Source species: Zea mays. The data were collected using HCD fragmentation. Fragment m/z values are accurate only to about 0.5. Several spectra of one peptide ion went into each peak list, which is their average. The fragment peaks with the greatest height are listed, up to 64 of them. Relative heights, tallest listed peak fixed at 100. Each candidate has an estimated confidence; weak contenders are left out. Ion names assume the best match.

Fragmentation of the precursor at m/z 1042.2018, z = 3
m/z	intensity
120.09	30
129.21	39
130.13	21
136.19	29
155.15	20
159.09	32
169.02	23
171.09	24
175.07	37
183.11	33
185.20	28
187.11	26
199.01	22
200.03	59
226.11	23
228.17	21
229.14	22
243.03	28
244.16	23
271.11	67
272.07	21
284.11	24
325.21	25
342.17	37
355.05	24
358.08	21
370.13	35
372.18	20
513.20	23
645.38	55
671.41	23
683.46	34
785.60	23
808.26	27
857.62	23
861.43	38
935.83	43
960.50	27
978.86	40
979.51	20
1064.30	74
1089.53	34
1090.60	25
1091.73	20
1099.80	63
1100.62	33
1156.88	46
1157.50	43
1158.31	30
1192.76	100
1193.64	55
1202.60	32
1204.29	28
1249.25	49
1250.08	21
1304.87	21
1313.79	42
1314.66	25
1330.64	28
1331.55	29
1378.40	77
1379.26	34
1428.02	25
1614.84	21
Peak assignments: 175.07 = y1; 645.38 = y6; 861.43 = y8; 960.50 = y9; 1089.53 = y10; 1202.60 = y11; 1330.64 = y12; 1614.84 = y14; 857.62 = y15++; 935.83 = y17++; 978.86 = y18++; 1064.30 = y20++; 1099.80 = y21++; 1156.88 = y22++; 1192.76 = y23++; 1249.25 = y24++; 1313.79 = y25++; 1378.40 = y26++; 1428.02 = y27++; 200.03 = b3; 271.11 = b4; 136.19 = b4++; 370.13 = b5; 228.17 = y2-H2O; 229.14 = y2-NH3; 1304.87 = y25-H2O++; 243.03 = a4; 342.17 = y3-NH3 or a5; 120.09 = imm(F); 1090.60 = y10 isotope
Match: GAAAVEELADAGLSGVVFHQLEVTDAQSIAR (confidence 99%)
Backbone bonds with an ion: 20 of 30; Order taken from the database: G1-A3, G12-L13, G15-V16, F18-H19, T24-D25, A26-A30